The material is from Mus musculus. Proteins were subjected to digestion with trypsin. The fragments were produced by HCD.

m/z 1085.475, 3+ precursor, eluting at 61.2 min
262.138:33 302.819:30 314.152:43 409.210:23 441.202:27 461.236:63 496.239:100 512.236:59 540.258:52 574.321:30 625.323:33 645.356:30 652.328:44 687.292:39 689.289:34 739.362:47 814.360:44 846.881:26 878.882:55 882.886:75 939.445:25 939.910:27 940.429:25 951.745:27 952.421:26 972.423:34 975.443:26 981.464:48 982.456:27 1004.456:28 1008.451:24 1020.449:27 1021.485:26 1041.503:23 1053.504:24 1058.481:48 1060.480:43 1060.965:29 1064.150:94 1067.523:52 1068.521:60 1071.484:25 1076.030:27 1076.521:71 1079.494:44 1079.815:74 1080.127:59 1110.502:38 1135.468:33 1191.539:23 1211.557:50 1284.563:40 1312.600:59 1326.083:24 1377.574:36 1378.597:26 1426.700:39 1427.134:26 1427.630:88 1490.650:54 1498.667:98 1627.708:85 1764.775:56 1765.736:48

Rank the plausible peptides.
MTVAHM[+15.9949]WFDNQIHEADTTENQSGVSFDK - 99%

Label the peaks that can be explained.
| m/z | ion |
|---|---|
| 262.138 | y2 |
| 314.152 | b3-H2O |
| 409.210 | y3 |
| 496.239 | y4 |
| 540.258 | b5 |
| 652.328 | y6 |
| 687.292 | b6 |
| 689.289 | b11++ |
| 739.362 | y7 |
| 814.360 | b13++ |
| 878.882 | b14++ |
| 882.886 | y16++ |
| 981.464 | y9 |
| 1020.449 | b8 |
| 1060.480 | y19++ |
| 1064.150 | parent-CH4SO+++ |
| 1079.815 | parent-NH3+++ |
| 1110.502 | y10 |
| 1135.468 | b9 |
| 1191.539 | y21++ |
| 1211.557 | y11 |
| 1284.563 | y22++ |
| 1312.600 | y12 |
| 1377.574 | b11 |
| 1427.630 | y13 |
| 1490.650 | b12 |
| 1498.667 | y14 |
| 1627.708 | b13 |
| 1764.775 | y16 |

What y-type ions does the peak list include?
y2, y3, y4, y6, y7, y9, y10, y11, y12, y13, y14, y16, y19, y21 and y22.